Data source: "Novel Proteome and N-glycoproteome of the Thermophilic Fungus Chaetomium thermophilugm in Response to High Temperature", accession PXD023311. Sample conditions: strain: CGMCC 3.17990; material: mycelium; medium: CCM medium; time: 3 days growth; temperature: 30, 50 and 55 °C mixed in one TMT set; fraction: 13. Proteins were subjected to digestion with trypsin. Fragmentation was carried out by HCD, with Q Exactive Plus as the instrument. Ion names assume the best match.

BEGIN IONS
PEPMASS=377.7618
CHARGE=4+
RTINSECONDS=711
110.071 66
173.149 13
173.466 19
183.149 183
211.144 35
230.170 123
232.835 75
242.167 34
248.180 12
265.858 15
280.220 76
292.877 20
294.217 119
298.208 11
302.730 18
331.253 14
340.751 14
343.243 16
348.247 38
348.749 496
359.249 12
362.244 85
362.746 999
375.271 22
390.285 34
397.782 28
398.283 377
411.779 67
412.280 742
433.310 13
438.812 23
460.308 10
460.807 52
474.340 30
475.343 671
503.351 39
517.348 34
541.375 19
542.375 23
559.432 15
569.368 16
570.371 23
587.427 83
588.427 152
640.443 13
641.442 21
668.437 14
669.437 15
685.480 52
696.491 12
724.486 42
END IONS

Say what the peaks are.
475.343: y2 +VK(+229.16), 588.427: y3 +I, 685.480: y4 +P, 343.243: y4++, 587.427: b1 +(+229.16)-K(+229.16), 294.217: b1++, 724.486: b2 +H, 362.746: b2++, 242.167: b2+++, 412.280: b3++ +V, 460.807: b4++ +P, 517.348: b5++ +I, 359.249: y1-NH3, 559.432: a1, 696.491: a2, 183.149: int PI-CO, 211.144: int PI, 110.071: imm(H), 230.170: cleaved tag

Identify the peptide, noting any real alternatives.
(+229.16)-K(+229.16)HVPIVK(+229.16) (secure, 99%)

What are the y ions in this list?
y2, y3 and y4.

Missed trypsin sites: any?
1 missed, following K1.

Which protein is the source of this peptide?
60S ribosomal protein L32-like protein (CTHT_0027000, G0S6V4, Chaetomium thermophilum), residues 6 to 12.

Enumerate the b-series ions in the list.
b1, b2, b3, b4 and b5.